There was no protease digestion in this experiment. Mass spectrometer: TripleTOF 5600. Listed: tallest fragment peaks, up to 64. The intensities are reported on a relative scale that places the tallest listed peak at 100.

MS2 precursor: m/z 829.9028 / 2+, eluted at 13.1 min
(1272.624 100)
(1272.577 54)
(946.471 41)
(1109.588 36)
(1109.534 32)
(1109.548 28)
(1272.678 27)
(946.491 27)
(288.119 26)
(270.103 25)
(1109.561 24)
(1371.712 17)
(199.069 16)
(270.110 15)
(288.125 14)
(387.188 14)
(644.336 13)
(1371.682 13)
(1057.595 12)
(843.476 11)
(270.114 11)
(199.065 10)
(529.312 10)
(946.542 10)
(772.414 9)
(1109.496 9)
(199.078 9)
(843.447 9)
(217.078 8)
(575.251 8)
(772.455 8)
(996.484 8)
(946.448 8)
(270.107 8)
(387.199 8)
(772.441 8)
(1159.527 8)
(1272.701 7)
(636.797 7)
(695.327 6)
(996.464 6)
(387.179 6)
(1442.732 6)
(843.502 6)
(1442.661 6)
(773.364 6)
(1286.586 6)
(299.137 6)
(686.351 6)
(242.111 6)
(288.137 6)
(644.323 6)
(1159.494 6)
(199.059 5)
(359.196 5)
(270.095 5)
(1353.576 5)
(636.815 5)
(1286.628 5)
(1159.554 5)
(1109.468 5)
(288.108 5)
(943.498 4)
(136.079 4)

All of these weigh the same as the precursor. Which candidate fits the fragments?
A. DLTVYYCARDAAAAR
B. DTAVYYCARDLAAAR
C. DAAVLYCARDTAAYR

It is B, DTAVYYCARDLAAAR.

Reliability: very strong, 99%
Identified fragments: [(199.069, "b2-H2O"), (217.078, "b2"), (270.107, "b3-H2O"), (288.119, "b3"), (359.196, "a4"), (387.188, "b4"), (636.815, "y11++"), (686.351, "y12++"), (695.327, "b6-H2O"), (772.414, "y14++"), (772.441, "y7"), (843.476, "y8"), (946.491, "y9"), (1109.548, "y10"), (1272.624, "y11"), (1371.682, "y12"), (1442.732, "y13")]